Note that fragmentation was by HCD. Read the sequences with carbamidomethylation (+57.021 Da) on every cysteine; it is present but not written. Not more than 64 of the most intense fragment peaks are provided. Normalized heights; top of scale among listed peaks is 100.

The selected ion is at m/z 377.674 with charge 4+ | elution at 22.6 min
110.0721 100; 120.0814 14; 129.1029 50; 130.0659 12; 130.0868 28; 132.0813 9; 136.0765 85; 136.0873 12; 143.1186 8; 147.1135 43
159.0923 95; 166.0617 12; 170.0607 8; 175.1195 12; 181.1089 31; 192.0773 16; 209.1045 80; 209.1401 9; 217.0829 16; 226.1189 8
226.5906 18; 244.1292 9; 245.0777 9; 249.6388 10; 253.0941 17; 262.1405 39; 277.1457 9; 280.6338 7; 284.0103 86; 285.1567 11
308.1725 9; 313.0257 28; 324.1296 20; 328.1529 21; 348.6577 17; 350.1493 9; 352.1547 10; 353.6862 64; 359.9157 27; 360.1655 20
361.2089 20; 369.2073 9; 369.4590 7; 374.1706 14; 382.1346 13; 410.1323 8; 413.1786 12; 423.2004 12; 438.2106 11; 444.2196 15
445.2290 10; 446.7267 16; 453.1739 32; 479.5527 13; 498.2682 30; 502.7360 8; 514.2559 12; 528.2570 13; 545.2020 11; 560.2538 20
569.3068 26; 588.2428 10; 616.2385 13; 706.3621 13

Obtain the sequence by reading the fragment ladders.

The precursor appears at m/z 377.674 with charge 4+; its neutral mass is 1506.667 Da.

y series from the C-terminal end, starting value H2O + H+ (19.018):
y1 147.1135: +128.0957 = K
y2 262.1405: +115.0270 = D
y3 361.2089: +99.0684 = V
y4 498.2682: +137.0593 = H
y5 569.3068: +71.0386 = A
y6 706.3621: +137.0553 = H
Taking the last y ion from MH+ leaves 801.31 = a gap (residues unknown)

b ions in order from the N-terminus, measured from a proton (1.007):
b2 209.1045: +208.0972 = maybe A + H; order not shown
b3 324.1296: +115.0251 = D
b4 453.1739: +129.0443 = E
b5 616.2385: +163.0646 = Y

From b 616.2385, y 706.3621 and the neutral mass: 186.08 = W

Sequence with mass gaps: <gap 208.0972>DEYWHAHVDK.

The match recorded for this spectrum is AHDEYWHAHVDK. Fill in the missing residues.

AH weighs 208.096, for the gap of 208.0972.
Total: 1506.664 Da calculated, 1506.667 Da from the precursor.

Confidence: high
Explained peaks: 110.07 = Imm-H | 129.10 = y1-H2O+ | 130.09 = y1-NH3+ | 136.08 = Imm-Y | 147.11 = y1+ | 159.09 = Imm-W | 181.11 = y3++ | 209.10 = b2+ | 217.08 = internal DE-CO | 244.13 = y2-H2O+ | 245.08 = internal DE | 249.64 = y4++ | 253.09 = internal HD | 262.14 = y2+ | 285.16 = y5++ | 308.17 = internal AHV | 324.13 = b3+ | 350.15 = internal YW | 353.69 = y6++ | 359.92 = y11++++ | 360.17 = y11++++ isotope | 361.21 = y3+ | 382.13 = internal HDE | 423.20 = internal AHVD | 438.21 = y7-NH3++ | 445.23 = internal HAHV | 446.73 = y7++ | 453.17 = b4+ | 479.55 = y11+++ | 498.27 = y4+ | 528.26 = y8++ | 545.20 = internal HDEY | 569.31 = y5+ | 588.24 = a5+ | 616.24 = b5+ | 706.36 = y6+